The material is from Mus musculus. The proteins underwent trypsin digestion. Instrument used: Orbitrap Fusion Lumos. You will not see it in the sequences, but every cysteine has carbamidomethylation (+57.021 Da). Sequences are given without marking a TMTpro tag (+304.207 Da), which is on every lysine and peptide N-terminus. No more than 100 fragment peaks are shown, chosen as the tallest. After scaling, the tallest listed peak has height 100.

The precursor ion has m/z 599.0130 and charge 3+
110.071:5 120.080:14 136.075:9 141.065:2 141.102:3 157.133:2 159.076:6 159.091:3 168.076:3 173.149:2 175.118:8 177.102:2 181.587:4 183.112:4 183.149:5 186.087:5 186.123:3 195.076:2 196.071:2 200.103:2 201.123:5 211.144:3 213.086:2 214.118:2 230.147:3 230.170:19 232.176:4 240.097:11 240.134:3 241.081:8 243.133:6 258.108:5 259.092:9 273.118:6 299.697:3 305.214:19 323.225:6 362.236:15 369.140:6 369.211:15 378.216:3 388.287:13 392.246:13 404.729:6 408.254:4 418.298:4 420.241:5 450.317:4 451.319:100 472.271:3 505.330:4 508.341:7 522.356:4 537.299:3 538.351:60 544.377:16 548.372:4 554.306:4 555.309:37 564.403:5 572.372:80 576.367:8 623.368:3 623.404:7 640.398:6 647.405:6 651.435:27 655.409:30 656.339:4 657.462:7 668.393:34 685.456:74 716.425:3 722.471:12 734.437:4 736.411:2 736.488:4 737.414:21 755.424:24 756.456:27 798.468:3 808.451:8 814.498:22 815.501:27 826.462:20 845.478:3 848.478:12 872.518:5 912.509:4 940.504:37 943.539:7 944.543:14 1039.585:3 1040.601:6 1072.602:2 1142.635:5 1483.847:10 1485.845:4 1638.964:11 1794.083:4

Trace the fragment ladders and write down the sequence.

The precursor ion (m/z 599.0130, charge 3+) has a neutral mass of 1794.017 Da.

The y series goes from the C-terminus, and its starting value is water plus a proton (19.018):
y1 451.319: +432.301 = K(+304.21)
y3 655.409: +204.090 = a gap that fits F + G (order open)
y4 756.456: +101.047 = T
y 1040.601: +284.145 = a gap that fits F + H, or Q + R (order open)
Subtract the last y ion from the whole peptide (MH+): 754.42 = a stretch that the mass alone does not identify

b series from the N-terminal end, starting value H+ (1.007):
b1 392.246: +391.239 = S with the terminal +304.21
b2 555.309: +163.063 = Y
b3 668.393: +113.084 = L/I
b4 755.424: +87.031 = S
b5 826.462: +71.038 = A
b6 940.504: +114.042 = N

From b 940.504, y 756.456 and the neutral mass: 99.07 = V

From these steps alone: SYLSANVT[204.090 Da]K. Mass does not tell L from I, so L stands for either.

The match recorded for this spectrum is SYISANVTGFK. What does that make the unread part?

Gap 204.090 -> GF (204.090)
Total: 1794.017 Da calculated, 1794.017 Da from the precursor.

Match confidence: 99%
Annotated peaks:
* 120.080 = immonium F
* 136.075 = immonium Y
* 273.118 = internal SAN
* 299.697 = y2++
* 305.214 = whole tag
* 392.246 = b1
* 451.319 = y1
* 537.299 = b2-H2O
* 555.309 = b2
* 640.398 = a3
* 655.409 = y3
* 668.393 = b3
* 737.414 = b4-H2O
* 755.424 = b4
* 756.456 = y4
* 798.468 = a5
* 808.451 = b5-H2O
* 826.462 = b5
* 912.509 = a6
* 940.504 = b6
* 1040.601 = y7
Likely co-fragmented peptide: GPLLEEQALSK (3+), giving y2 538.351, b3 572.372, y3 651.435, b4 685.456, y4 722.471, b5 814.498, b6 943.539, b8 1142.635